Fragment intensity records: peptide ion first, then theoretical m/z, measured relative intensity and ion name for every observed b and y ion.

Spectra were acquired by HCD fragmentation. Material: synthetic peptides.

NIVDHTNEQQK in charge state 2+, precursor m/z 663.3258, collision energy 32
[147.113,29%] <y1+>, [228.134,100%] <b2+>, [275.171,13%] <y2+>, [327.203,21%] <b3+>, [403.230,9%] <y3+>, [442.230,4%] <b4+>
[442.715,25%] <y7++>, [462.215,1%] <b8++>, [500.228,18%] <y8++>, [526.244,3%] <b9++>, [549.762,47%] <y9++>, [579.289,9%] <b5+>
[606.304,12%] <y10++>, [646.315,28%] <y5+>, [680.336,7%] <b6+>, [747.363,37%] <y6+>, [794.379,4%] <b7+>, [884.422,38%] <y7+>
[923.422,18%] <b8+>, [999.449,62%] <y8+>, [1051.480,15%] <b9+>, [1098.517,56%] <y9+>, [1179.539,4%] <b10+>

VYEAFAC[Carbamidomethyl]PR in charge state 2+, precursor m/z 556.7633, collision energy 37
[175.119,8%] <y1+>, [263.139,30%] <b2+>, [272.172,23%] <y2+>, [392.182,6%] <b3+>, [432.202,14%] <y3+>, [503.239,39%] <y4+>
[650.308,51%] <y5+>, [721.345,84%] <y6+>, [850.388,100%] <y7+>, [1013.451,19%] <y8+>

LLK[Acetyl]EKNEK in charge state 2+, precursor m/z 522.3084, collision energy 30
[147.113,37%] <y1+>, [227.175,23%] <b2+>, [276.155,4%] <y2+>, [390.198,11%] <y3+>, [397.281,17%] <b3+>, [409.224,69%] <y6++>
[465.766,82%] <y7++>, [518.293,17%] <y4+>, [647.336,39%] <y5+>, [817.441,100%] <y6+>, [897.504,12%] <b7+>, [930.525,21%] <y7+>

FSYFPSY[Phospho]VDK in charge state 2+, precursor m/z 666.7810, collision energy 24
[147.113,5%] <y1+>, [235.108,12%] <b2+>, [394.665,10%] <y6++>, [398.171,24%] <b3+>, [468.199,2%] <y7++>, [545.239,10%] <b4+>
[549.731,11%] <y8++>, [691.270,4%] <y5+>, [788.323,100%] <y6+>, [935.391,31%] <y7+>, [1098.454,16%] <y8+>, [1185.486,6%] <y9+>
[1186.449,1%] <b9+>

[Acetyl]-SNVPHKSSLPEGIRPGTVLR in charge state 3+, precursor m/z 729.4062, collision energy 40
[175.119,73%] <y1+>, [244.093,35%] <b2+>, [288.203,4%] <y2+>, [321.700,2%] <y6++>, [343.161,19%] <b3+>, [353.188,2%] <b6++>
[387.271,4%] <y3+>, [399.751,3%] <y7++>, [440.214,2%] <b4+>, [484.804,43%] <y9++>, [488.319,2%] <y4+>, [545.341,3%] <y5+>
[549.325,1%] <y10++>, [597.851,26%] <y11++>, [642.393,50%] <y6+>, [654.393,9%] <y12++>, [697.909,26%] <y13++>, [705.368,3%] <b6+>
[741.425,100%] <y14++>, [792.400,2%] <b7+>, [805.473,86%] <y15++>, [874.002,25%] <y16++>, [922.529,67%] <y17++>, [968.600,8%] <y9+>
[1194.695,6%] <y11+>

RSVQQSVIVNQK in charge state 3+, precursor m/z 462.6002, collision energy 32
[147.113,6%] <y1+>, [236.137,19%] <b4++>, [244.140,5%] <b2+>, [275.171,13%] <y2+>, [300.167,9%] <b5++>, [301.187,4%] <y5++>
[343.209,54%] <b3+>, [343.683,12%] <b6++>, [389.214,51%] <y3+>, [393.217,6%] <b7++>, [449.759,1%] <b8++>, [471.267,93%] <b4+>
[488.283,79%] <y4+>, [599.326,33%] <b5+>, [601.367,100%] <y5+>, [686.358,34%] <b6+>, [700.435,25%] <y6+>, [785.426,18%] <b7+>
[787.467,18%] <y7+>, [898.510,6%] <b8+>, [915.526,2%] <y8+>

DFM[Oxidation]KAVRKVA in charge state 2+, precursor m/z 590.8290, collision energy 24
[189.123,5%] <y2+>, [263.103,4%] <b2+>, [317.218,3%] <y3+>, [410.138,10%] <b3+>, [459.781,23%] <y8++>, [473.319,6%] <y4+>
[496.771,23%] <b8++>, [533.315,48%] <y9++>, [538.233,3%] <b4+>, [546.305,100%] <b9++>, [572.388,9%] <y5+>, [609.270,5%] <b5+>
[643.425,19%] <y6+>, [708.339,3%] <b6+>, [771.520,14%] <y7+>, [864.440,4%] <b7+>